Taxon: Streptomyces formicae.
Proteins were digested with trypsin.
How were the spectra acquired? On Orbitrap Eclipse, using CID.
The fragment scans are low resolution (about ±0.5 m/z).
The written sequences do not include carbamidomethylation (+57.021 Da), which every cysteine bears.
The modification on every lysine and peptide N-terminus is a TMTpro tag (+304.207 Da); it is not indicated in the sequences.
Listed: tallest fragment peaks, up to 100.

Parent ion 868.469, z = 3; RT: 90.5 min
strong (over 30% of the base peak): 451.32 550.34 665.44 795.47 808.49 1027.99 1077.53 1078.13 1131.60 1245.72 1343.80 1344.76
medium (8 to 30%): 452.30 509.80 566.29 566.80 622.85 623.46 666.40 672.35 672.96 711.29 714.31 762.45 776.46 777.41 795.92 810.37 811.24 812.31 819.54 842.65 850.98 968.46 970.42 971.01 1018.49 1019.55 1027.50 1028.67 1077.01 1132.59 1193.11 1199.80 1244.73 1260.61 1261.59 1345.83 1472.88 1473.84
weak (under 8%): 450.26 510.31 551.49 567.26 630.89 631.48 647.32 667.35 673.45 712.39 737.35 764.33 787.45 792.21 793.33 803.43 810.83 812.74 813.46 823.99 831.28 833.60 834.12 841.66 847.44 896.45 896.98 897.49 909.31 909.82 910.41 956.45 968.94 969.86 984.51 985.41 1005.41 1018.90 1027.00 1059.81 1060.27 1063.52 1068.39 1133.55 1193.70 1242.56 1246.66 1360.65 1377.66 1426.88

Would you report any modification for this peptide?
Yes, namely oxidation on M11.

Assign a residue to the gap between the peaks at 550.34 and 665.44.
Spacing 115.10 -> aspartate (D), residue mass 115.03.

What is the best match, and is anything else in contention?
* EQTLNQLLVEM[Oxidation]DGFDVK (prob. 0.99)

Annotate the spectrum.
* 451.32 = y1
* 550.34 = y2
* 665.44 = y3
* 984.51 = y6
* 1260.61 = y8
* 630.89 = y8(2+)
* 971.01 = y14(2+)
* 776.46 = b4
* 509.80 = b6(2+)
* 1244.73 = b8
* 622.85 = b8(2+)
* 1343.80 = b9
* 672.35 = b9(2+)
* 1472.88 = b10
* 810.37 = b11(2+)
* 896.45 = b13(2+)
* 1027.99 = b15(2+)
* 1077.53 = b16(2+)
* 795.47 = y4-17
* 566.29 = y7(2+) or b7(2+)
* 1018.49 = b6 or b15-18(2+)
* 1131.60 = y7 or b7
* 452.30 = y1 iso1
* 551.49 = y2 iso1
* 666.40 = y3 iso1
* 777.41 = b4 iso1
* 985.41 = y6 iso1

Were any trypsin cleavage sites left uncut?
There are none.

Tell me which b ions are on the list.
b4, b6, b8, b9, b10, b11, b13, b15 and b16.

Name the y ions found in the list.
y1, y2, y3, y6, y8 and y14.